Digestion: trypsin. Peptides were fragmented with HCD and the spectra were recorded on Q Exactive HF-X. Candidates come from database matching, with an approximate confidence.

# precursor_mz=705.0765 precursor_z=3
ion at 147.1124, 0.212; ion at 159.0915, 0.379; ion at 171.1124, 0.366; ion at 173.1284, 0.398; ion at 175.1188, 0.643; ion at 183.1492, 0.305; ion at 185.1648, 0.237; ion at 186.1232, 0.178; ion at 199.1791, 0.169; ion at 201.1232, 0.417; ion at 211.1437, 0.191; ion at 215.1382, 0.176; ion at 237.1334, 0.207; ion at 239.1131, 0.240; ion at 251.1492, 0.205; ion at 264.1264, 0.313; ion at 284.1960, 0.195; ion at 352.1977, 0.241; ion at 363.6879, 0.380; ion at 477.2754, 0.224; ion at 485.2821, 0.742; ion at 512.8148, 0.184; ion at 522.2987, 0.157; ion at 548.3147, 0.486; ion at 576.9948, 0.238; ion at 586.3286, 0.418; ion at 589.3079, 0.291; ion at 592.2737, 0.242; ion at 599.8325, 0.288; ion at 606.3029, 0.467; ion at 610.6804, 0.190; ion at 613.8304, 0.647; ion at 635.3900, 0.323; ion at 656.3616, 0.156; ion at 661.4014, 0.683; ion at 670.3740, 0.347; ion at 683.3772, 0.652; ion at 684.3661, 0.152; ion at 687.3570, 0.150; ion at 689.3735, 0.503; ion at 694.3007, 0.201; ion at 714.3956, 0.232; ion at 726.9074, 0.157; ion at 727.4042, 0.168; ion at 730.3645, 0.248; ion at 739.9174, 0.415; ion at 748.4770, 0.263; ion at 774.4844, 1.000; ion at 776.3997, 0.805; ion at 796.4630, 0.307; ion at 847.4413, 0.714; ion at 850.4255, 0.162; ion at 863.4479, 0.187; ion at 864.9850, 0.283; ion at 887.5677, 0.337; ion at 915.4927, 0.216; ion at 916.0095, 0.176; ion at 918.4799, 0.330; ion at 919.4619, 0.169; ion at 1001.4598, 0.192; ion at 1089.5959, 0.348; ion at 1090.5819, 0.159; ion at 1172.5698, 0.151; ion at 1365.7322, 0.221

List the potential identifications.
GIITHILPEDHLLLASSKR
Chance of being right: 99%

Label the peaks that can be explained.
- y7, 774.48
- y6, 661.40
- y12(2+), 683.38
- b11(2+), 613.83
- y1, 175.12
- y5, 548.31
- y13(2+), 739.92
- b2, 171.11
- b10, 1089.60
- b12(2+), 670.37
- y8, 887.57
- b6, 635.39
- y14(2+), 796.46
- internal-LP-CO, 183.15
- y15(2+), 864.99
- b7, 748.48
- internal-PEDHL, 592.27
- internal-ITH, 352.20
- internal-TH, 239.11
- y4, 477.28
- y12, 1365.73
- internal-HI, 251.15
- b3, 284.20
- internal-LP, 211.14
- y16(3+), 610.68
- y9(2+), 512.81
- internal-IT, 215.14
- b13(2+) 13C, 727.40
- b5, 522.30
- b13(2+), 726.91